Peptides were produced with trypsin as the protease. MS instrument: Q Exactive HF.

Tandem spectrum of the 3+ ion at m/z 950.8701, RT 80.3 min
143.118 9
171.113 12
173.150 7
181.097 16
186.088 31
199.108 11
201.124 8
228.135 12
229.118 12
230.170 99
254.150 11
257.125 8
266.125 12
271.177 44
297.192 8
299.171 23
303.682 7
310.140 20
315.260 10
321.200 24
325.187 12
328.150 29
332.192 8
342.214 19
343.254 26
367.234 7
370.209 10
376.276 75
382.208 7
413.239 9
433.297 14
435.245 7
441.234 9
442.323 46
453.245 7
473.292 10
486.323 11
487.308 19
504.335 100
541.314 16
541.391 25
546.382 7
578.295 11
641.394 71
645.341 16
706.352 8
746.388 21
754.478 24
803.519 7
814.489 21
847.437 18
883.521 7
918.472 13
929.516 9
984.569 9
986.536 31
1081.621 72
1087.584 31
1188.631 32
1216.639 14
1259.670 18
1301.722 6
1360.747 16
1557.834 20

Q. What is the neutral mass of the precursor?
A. Neutral mass = 3 × (m/z − 1.00728) = 2849.588 Da.

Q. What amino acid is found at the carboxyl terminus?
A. Lysine (K).

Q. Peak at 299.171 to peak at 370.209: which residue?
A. They sit 71.038 apart, and that matches alanine (A) (residue mass 71.037).

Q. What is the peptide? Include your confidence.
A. AGGLATTGDK[+229.1629]DILDIVPTEIHQK[+229.1629]
Match confidence: very high

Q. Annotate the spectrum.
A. b3 186.088 | int GGL 228.135 | intact tag 230.170 | a4 271.177 | b4 299.171 | int PTE-H2O 310.140 | y3(2+) 321.200 | int PTE 328.150 | a5 342.214 | b5 370.209 | y1 376.276 | int PTEI 441.234 | b6-H2O 453.245 | y2-H2O 486.323 | y2-NH3 487.308 | y2 504.335 | y7(2+) 541.314 | int PTEIH 578.295 | y3 641.394 | int GDK[+229.1629]D 645.341 | int PTEIHQ 706.352 | y4 754.478 | y5 883.521 | y6 984.569 | y7 1081.621 | b11 1216.639 | b14 1557.834

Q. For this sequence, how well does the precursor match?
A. Error -0.7 ppm vs. calculated m/z 950.8707.

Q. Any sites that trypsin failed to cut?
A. Yes; the enzyme missed 1, after K10.

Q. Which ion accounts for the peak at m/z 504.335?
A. m/z 504.335 = y2; the last 2 residues (QK), charge 1+.